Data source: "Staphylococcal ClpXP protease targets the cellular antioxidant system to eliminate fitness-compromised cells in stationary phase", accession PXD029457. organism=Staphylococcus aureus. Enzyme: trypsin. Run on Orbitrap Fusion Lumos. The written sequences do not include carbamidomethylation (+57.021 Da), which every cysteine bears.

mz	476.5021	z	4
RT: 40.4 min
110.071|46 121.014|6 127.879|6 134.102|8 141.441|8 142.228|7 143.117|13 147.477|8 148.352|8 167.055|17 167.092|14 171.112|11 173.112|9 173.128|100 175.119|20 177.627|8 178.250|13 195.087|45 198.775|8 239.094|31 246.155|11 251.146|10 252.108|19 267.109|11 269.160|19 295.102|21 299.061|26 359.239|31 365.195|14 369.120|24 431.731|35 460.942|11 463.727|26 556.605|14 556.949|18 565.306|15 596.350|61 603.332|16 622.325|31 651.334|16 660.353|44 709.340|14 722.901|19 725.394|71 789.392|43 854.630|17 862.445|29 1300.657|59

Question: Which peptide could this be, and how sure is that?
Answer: {"SLGHGIGLEIHEGPM[Oxidation]LAR": "98%"}

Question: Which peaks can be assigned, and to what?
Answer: 175.119 y(1); 246.155 y(2); 359.239 y(3); 603.332 y(5); 660.353 y(6); 789.392 y(7); 463.727 y(8)^2; 565.306 b(6); 622.325 b(7); 1300.657 b(13); 596.350 y(6)-CH4SO; 725.394 y(7)-CH4SO; 862.445 y(8)-CH4SO; 431.731 y(8)-CH4SO^2; 173.128 a(2); 252.108 int GHG; 110.071 imm(H)